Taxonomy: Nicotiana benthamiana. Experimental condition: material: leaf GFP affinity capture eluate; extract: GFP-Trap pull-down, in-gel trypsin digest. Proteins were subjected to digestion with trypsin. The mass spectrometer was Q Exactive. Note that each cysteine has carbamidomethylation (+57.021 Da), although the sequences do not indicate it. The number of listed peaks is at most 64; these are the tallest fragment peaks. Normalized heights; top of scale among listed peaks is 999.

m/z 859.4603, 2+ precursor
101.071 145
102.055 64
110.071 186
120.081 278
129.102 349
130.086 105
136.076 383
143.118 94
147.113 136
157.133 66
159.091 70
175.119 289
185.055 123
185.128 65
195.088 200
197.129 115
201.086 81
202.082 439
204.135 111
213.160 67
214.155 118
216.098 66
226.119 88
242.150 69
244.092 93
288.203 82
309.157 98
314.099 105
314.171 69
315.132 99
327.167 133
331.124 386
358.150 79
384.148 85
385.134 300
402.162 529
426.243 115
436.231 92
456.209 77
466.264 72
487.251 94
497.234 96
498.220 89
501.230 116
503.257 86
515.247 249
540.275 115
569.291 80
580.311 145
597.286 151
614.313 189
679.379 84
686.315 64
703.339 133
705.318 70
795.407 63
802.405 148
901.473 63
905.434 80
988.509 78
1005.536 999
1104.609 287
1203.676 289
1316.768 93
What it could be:
- SNEAIVVPTQVNYVGK 99%
Modified residues: none; Molecular formula: C76H124N20O25; Calculated mass: 1716.9046 Da; Error: +0.8 ppm; Explained intensity: 74%; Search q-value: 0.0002; Stretches of unproven order: S1-N2, P8-Q10, Y13-V14
Peak assignments:
101.071 → immonium Q
102.055 → immonium E
129.102 → y1-H2O
130.086 → y1-NH3
136.076 → immonium Y
147.113 → y1
157.133 → internal AI-CO
185.055 → b2-NH3
185.128 → internal AI
197.129 → internal VP
201.086 → internal EA
202.082 → b2
204.135 → y2
213.160 → internal IV
216.098 → internal NE-CO
244.092 → internal NE
309.157 → internal PTQ-H2O
314.099 → b3-NH3
314.171 → internal EAI
315.132 → internal NEA
327.167 → internal PTQ
331.124 → b3
384.148 → b4-H2O
385.134 → b4-NH3
402.162 → b4
466.264 → y4
487.251 → a5
497.234 → b5-H2O
498.220 → b5-NH3
515.247 → b5
540.275 → internal PTQVN
580.311 → y5
597.286 → b6-NH3
614.313 → b6
679.379 → y6
703.339 → internal PTQVNY
988.509 → y9-NH3
1005.536 → y9
1104.609 → y10
1203.676 → y11
1316.768 → y12